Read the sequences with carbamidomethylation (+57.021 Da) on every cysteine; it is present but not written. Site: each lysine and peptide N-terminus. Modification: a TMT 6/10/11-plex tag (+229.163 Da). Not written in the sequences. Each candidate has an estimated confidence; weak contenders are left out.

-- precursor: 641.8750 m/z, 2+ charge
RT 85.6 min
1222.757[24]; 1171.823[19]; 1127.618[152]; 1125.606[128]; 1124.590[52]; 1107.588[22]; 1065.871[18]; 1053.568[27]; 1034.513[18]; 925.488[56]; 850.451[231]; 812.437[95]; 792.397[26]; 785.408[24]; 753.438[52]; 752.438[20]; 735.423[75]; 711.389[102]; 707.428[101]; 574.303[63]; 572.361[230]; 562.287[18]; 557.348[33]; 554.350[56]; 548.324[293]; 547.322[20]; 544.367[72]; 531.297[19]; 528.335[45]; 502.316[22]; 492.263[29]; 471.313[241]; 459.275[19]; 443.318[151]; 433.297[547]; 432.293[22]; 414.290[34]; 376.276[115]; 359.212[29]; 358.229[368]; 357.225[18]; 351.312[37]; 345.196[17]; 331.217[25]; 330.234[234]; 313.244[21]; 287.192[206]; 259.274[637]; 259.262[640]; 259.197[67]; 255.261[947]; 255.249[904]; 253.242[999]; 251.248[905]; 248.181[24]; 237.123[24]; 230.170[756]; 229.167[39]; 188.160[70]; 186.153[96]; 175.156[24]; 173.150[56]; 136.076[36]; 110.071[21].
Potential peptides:
1) GALTYN(+0.98)GK | secure
Modified residues: deamidation on N6
Monoisotopic mass: 1281.7334 Da
Precursor mass error: +1.6 ppm
Intensity explained: 38%
Cleavages seen: 7 of 7
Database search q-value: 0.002
Organism: Mytilus galloprovincialis
Neutral mass: 1281.735 Da
Residues the ladder does not order: none
Peak assignments: 136.076 = imm(Y), 230.170 = tag ion, 259.197 = a1+, 287.192 = b1+, 330.234 = a2+, 358.229 = b2+, 376.276 = y1+, 433.297 = y2+, 443.318 = a3+, 471.313 = b3+, 531.297 = y3-NH3+, 544.367 = a4+, 548.324 = y3+, 554.350 = b4-H2O+, 572.361 = b4+, 707.428 = a5+, 711.389 = y4+, 735.423 = b5+, 812.437 = y5+, 850.451 = b6+

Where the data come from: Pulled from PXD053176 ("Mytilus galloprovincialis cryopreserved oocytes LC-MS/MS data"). Material from Mytilus galloprovincialis was analysed. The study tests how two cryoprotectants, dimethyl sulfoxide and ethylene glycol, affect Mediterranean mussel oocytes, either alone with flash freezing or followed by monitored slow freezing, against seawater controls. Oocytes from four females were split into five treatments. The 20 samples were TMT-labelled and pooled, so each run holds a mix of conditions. The sample: material: oocytes; multiplexed conditions: seawater control, DMSO 1.5 M, ethylene glycol 1.5 M, each cryoprotectant with flash freezing or monitored slow freezing; fraction: 4. The protein sample was treated with trypsin for digestion. Measurements were performed with LTQ Orbitrap Elite as the instrument.